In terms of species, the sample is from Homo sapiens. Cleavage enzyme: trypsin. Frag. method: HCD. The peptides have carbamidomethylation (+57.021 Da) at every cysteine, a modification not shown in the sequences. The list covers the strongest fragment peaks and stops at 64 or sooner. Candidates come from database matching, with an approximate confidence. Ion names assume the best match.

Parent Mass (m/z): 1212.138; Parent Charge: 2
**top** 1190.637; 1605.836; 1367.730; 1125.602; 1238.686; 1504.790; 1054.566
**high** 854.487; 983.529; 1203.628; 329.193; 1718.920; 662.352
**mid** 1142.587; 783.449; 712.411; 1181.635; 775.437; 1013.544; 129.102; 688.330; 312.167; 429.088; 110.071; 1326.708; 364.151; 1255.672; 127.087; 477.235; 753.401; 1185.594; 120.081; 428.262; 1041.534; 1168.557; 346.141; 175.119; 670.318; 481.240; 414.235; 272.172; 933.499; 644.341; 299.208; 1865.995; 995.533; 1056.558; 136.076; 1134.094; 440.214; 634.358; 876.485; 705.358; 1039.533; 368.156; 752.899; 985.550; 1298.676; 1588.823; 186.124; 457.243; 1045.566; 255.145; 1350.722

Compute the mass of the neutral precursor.
The neutral mass is 2422.261 Da, from (m/z − 1.00728) × 2.

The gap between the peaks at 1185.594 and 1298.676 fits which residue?
Spacing 113.082 -> leucine or isoleucine (L/I), residue mass 113.084.

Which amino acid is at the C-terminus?
R = arginine.

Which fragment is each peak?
{"y1": 175.119, "y2": 272.172, "y3": 329.193, "y4": 428.262, "y7": 712.411, "y8": 783.449, "y9": 854.487, "y10": 983.529, "y11": 1054.566, "y12": 1125.602, "y13": 1238.686, "y14": 1367.730, "y15": 1504.790, "y15^2+": 752.899, "y16": 1605.836, "y17": 1718.920, "y18": 1865.995, "y18^2+": 933.499, "y20^2+": 1041.534, "y22^2+": 1134.094, "b4": 457.243, "b6": 705.358, "b9": 1056.558, "b10": 1185.594, "b11": 1298.676, "y2-NH3": 255.145, "y3-NH3": 312.167, "y16-NH3": 1588.823, "b4-NH3": 440.214, "b6-NH3": 688.330, "b10-NH3": 1168.557, "a1": 129.102, "a2": 186.124, "precursor-NH3^2+": 1203.628, "internal-DTF-H2O": 346.141, "internal-DTF": 364.151, "internal-THE": 368.156, "internal-DTFI": 477.235, "internal-ITHE": 481.240, "imm(H)": 110.071, "imm(F)": 120.081, "y15^2+ M+1": 753.401}

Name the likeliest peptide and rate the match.
(carb)-IGKDTFITHELAAEAAGNLVGPR
Probability: 0.99

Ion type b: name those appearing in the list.
b4, b6, b9, b10 and b11.

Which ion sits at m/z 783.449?
At m/z 783.449: y8, corresponding to the last 8 residues (AGNLVGPR), charge 1+.